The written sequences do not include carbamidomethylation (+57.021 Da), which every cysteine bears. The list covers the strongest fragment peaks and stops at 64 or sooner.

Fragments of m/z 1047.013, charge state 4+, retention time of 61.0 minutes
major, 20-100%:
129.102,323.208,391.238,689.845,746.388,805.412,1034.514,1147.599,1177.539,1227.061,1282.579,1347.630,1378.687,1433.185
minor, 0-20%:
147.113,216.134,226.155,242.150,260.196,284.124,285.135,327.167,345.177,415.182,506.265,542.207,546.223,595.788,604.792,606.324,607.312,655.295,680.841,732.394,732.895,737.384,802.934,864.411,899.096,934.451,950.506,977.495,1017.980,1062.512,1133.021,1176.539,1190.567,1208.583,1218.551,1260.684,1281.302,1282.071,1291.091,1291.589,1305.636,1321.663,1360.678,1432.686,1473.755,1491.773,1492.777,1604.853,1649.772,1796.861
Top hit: ESKPPKPADEEIGIIQTSTEHTFSEQKDQEPTTDMLK
Confidence in the match: 0.99
PTMs: none
Monoisotopic mass: 4184.0107 Da
Matched intensity: 86%
Bond coverage: 21 of 36
Species: Homo sapiens
Observed mass: 4184.023 Da
Residues whose order the peaks leave open: E1-K3, P4-E11, T19-E20, H21-F23, S24-Q26, P31-T32
Explained peaks: 147.113 = y1, 260.196 = y2, 391.238 = y3, 506.265 = y4, 607.312 = y5, 805.412 = y7, 934.451 = y8, 1062.512 = y9, 1177.539 = y10, 1305.636 = y11, 1649.772 = y14, 1017.980 = y17²⁺, 1133.021 = y19²⁺, 1176.539 = y20²⁺, 1227.061 = y21²⁺, 1291.091 = y22²⁺, 1347.630 = y23²⁺, 1432.686 = y25²⁺, 345.177 = b3, 1208.583 = b11, 604.792 = b11²⁺, 1321.663 = b12, 1378.687 = b13, 689.845 = b13²⁺, 1491.773 = b14, 746.388 = b14²⁺, 1604.853 = b15, 802.934 = b15²⁺, 129.102 = y1-H2O, 1218.551 = y21-NH3²⁺, 1282.579 = y22-NH3²⁺, 327.167 = b3-H2O, 1190.567 = b11-H2O, 595.788 = b11-H2O²⁺, 1360.678 = b13-H2O, 680.841 = b13-H2O²⁺, 1473.755 = b14-H2O, 737.384 = b14-H2O²⁺, 216.134 = int SK, 226.155 = int KP, 242.150 = int IQ, 284.124 = int PAD, 323.208 = int KPP, 415.182 = int PTTD, 542.207 = int PADEE, 546.223 = int PTTDM, 606.324 = int PPKPAD, 655.295 = int PADEEI, 1291.589 = y22²⁺+i, 1433.185 = y25²⁺+i, 1492.777 = b14+i

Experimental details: Source organism: Homo sapiens. Experimental condition: clinical group: histologically normal; time: adult; material: frontal cortex; extract: basic reversed-phase peptide fractionation; method: basic reversed-phase fractionation, LTQ Orbitrap Elite; fraction: 24. The digestion used trypsin. Fragmentation method: HCD.